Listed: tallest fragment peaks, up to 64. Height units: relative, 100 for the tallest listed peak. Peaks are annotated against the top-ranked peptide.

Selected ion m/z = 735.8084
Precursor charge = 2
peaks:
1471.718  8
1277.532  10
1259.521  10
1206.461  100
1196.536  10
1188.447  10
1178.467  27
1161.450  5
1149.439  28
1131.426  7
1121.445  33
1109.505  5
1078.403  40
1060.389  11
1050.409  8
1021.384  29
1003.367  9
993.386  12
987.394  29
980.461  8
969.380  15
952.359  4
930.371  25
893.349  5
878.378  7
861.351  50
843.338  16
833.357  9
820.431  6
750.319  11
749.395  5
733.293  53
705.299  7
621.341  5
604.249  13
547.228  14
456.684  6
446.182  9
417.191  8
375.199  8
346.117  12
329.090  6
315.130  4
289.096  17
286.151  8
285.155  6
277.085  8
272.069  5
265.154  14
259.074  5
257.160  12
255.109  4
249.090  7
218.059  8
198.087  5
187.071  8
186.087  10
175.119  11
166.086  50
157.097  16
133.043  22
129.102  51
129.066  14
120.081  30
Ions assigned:
* 1206.461 = b11
* 733.293 = b6
* 129.102 = internal GV-CO
* 861.351 = b7
* 166.086 = y1
* 1078.403 = b9
* 1121.445 = a10
* 120.081 = F immonium
* 1021.384 = b8
* 1149.439 = b10
* 1178.467 = a11
* 133.043 = C(cam) immonium
* 289.096 = internal QC(+57.02)
* 157.097 = internal GV
* 843.338 = b7-H2O
* 547.228 = b4
* 265.154 = y2
* 129.066 = internal GA
* 604.249 = b5
* 346.117 = internal QC(+57.02)G
* 993.386 = a8
* 1060.389 = b9-H2O
* 186.087 = internal GAG
* 1188.447 = b11-H2O
* 833.357 = a7
* 446.182 = b3
* 1003.367 = b8-H2O
* 286.151 = b2
* 218.059 = internal C(+57.02)G
* 187.071 = internal GE
* 1050.409 = a9
* 1131.426 = b10-H2O
* 705.299 = a6
* 285.155 = internal GAGV
* 315.130 = internal GEQ
Sequence: REC(+57.02)TGEQC(+57.02)GAGVF
Confidence in the match: 98%
Formula: C58H91N19O22S2
Intensity explained: 75%
Precursor neutral mass: 1469.602 Da
Termini: one end was not made by the enzyme
Order not fixed by the main ion series: R1-E2

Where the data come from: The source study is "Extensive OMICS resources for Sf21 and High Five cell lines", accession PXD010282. The study's record names Spodoptera frugiperda and Trichoplusia ni. Experimental condition: strain: Sf21; material: cells; extract: tryptic peptides, high pH reversed-phase prefractionated; method: MaxQuant Andromeda peak list, HCD FTMS. The sample was digested using trypsin. Charge deconvolution was applied to those fragments whose charge was readable.